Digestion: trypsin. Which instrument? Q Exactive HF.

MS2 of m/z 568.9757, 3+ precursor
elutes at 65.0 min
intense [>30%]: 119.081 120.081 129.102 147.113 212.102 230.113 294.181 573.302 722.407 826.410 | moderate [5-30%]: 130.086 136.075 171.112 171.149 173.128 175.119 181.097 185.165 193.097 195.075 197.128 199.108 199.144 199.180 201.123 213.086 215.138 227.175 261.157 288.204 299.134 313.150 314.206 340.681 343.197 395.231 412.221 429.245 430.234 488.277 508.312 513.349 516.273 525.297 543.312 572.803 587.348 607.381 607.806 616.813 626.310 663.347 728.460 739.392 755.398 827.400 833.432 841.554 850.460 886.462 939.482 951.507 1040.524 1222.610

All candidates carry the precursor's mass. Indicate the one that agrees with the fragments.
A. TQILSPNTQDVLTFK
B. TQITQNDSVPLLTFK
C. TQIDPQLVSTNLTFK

Option A.

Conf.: 98%
Fragment matches:
147.113 y1
294.181 y2
395.231 y3
508.312 y4
607.381 y5
722.407 y6
850.460 y7
951.507 y8
230.113 b2
343.197 b3
543.312 b5
129.102 y1-H2O
130.086 y1-NH3
833.432 y7-NH3
572.803 y10-H2O++
616.813 y11-NH3++
212.102 b2-H2O
213.086 b2-NH3
525.297 b5-H2O
173.128 int LS-CO
197.128 int LT-H2O
199.180 int IL-CO
201.123 int LS
215.138 int LT
227.175 int IL
299.134 int SPN
313.150 int PNT
314.206 int ILS
412.221 int LSPN
120.081 immonium F
573.302 y10-H2O++ iso1